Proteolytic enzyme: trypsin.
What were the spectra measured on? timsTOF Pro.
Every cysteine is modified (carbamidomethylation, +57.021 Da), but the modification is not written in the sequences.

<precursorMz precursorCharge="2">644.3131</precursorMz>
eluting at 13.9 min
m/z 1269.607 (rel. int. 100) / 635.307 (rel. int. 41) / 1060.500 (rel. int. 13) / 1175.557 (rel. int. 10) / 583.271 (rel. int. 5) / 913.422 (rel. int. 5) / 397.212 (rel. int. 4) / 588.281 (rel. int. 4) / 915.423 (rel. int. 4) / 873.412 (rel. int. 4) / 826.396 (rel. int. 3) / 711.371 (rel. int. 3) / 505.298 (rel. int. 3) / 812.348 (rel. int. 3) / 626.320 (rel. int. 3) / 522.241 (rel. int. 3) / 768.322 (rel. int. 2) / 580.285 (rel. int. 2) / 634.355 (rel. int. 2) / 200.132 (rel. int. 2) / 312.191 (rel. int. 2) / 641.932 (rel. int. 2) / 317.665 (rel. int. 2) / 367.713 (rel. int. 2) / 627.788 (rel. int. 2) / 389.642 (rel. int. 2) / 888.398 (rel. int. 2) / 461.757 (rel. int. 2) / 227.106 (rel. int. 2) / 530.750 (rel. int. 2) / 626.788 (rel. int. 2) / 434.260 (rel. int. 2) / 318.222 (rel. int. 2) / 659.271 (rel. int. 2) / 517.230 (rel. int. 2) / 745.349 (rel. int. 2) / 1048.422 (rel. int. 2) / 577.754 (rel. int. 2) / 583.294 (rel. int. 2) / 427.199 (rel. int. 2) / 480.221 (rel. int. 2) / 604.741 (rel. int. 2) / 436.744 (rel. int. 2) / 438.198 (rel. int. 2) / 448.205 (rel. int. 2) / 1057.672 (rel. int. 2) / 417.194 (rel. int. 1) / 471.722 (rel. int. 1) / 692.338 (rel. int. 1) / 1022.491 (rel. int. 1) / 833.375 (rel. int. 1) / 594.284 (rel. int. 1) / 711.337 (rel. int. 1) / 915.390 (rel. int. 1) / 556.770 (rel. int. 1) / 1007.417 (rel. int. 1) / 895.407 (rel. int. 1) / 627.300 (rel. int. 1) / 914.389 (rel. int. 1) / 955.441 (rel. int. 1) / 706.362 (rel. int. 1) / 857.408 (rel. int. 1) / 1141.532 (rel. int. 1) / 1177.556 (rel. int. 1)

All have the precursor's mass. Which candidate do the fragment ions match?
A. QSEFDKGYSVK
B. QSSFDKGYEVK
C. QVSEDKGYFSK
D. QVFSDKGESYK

QVFSDKGESYK, candidate D. Number of matched b and y ions: 2 for A, 3 for B, 4 for C and 9 for D.

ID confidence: confident
Fragment ions: 397.212 y3 +SYK | 583.271 y5 +GE | 711.371 y6 +K | 826.396 y7 +D | 913.422 y8 +S | 1060.500 y9 +F | 530.750 y9 2+ | 580.285 y10 2+ +V | 1141.532 b10 | 895.407 y8-H2O | 448.205 y8-H2O 2+ | 522.241 y9-NH3 2+ | 745.349 b7-NH3 | 873.412 b8-H2O | 635.307 precursor-H2O 2+